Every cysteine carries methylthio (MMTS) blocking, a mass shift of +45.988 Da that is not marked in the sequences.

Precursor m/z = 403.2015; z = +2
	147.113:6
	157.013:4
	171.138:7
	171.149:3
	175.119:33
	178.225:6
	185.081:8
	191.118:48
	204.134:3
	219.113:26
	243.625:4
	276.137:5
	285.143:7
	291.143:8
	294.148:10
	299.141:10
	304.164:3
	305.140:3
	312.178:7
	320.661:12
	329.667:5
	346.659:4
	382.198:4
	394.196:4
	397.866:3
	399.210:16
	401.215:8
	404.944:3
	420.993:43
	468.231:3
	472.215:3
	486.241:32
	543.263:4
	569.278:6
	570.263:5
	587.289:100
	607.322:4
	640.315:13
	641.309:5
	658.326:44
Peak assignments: {"y5+": 587.289, "a2+": 191.118, "y6+": 658.326, "y1+": 175.119, "y4+": 486.241, "b2+": 219.113, "y3+": 399.210, "y6-H2O+": 640.315, "y6-H2O++": 320.661, "y5++": 294.148, "y5-H2O++": 285.143, "y2+": 312.178, "y5-H2O+": 569.278, "y5-NH3+": 570.263, "y6++": 329.667, "y4++": 243.625, "prec-H2O++": 394.196, "y4-H2O+": 468.231}
Likeliest peptide: FATSSHR
Est. probability: 99%
Next best: none
Modified residues: none
Chemical formula: C34H52N12O11
Theoretical neutral mass: 804.3879 Da
Mass error: +0.7 ppm
Matched intensity: 72%
Bond coverage: 6 of 6
From protein: Bcl-2-associated transcription factor 1 (Bclaf1, Q8K019)
Species: Mus musculus
Measured neutral mass: 804.388 Da
Specificity: one end was not made by the enzyme
Residues whose order the peaks leave open: none

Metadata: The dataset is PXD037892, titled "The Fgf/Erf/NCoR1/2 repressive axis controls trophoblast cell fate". Organism(s): Mus musculus. Anti-FLAG M2 co-immunoprecipitation from nuclear extracts of Tbl1x-3xFlag trophoblast stem cells; on-bead trypsin/LysC digestion; nano RSLC coupled to Orbitrap Fusion Lumos or Q Exactive HF. The sample: strain: TSGFP trophoblast stem cell line; material: trophoblast stem cells; genotype: Tbl1x-3xFlag overexpression; treatment: PD0325901; dose: 3 µM; extract: anti-FLAG co-immunoprecipitation of nuclear extract, on-bead digest; method: Orbitrap Fusion Lumos. Protease used: trypsin. These are HCD spectra.